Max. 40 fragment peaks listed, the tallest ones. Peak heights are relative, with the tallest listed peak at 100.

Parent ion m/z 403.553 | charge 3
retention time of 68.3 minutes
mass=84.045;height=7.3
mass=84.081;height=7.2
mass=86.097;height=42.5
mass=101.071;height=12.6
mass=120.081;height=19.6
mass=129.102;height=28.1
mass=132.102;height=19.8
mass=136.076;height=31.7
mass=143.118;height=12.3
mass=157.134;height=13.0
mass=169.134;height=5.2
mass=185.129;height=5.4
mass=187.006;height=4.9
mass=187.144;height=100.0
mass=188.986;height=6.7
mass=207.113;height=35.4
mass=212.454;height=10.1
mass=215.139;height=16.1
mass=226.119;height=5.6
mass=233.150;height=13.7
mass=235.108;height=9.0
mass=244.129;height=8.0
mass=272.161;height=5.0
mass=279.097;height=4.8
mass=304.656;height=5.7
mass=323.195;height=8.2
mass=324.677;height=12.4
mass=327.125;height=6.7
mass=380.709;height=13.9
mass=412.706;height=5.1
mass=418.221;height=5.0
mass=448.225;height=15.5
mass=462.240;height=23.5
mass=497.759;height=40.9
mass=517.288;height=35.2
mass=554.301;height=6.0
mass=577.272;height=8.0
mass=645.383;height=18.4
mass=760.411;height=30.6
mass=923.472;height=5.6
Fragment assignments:
mz,ion
84.081,imm K-NH3
86.097,imm L/I
136.076,imm Y
157.134,internal-LA-CO
185.129,internal-LA
187.144,a2
207.113,internal-AY-CO
215.139,b2
235.108,internal-AY
244.129,internal-DK
279.097,internal-YD
323.195,y5^2+
380.709,y6^2+
462.240,y7^2+
497.759,y8^2+
517.288,y4
554.301,y9^2+
645.383,y5
760.411,y6
923.472,y7
Possible sequences:
#1 TLAYDKGWRV: 0.99
Modified residues: none | Calculated monoisotopic mass: 1207.6350 Da | Source protein: Pre-mRNA-processing-splicing factor 8 (PRPF8, Q6P2Q9) | Position in protein: 1429-1438 | Protein's organism: Homo sapiens | Order not shown by the fragments: G7-V10

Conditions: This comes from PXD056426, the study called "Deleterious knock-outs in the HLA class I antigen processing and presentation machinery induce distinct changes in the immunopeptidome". The sample was obtained from Homo sapiens. The sample: strain: HAP1; material: cultured cells; extract: HLA class I immunopeptides (W6/32 immunoprecipitation). The samples were not digested with a protease. Spectra were acquired by HCD fragmentation; the instrument was Q Exactive HF.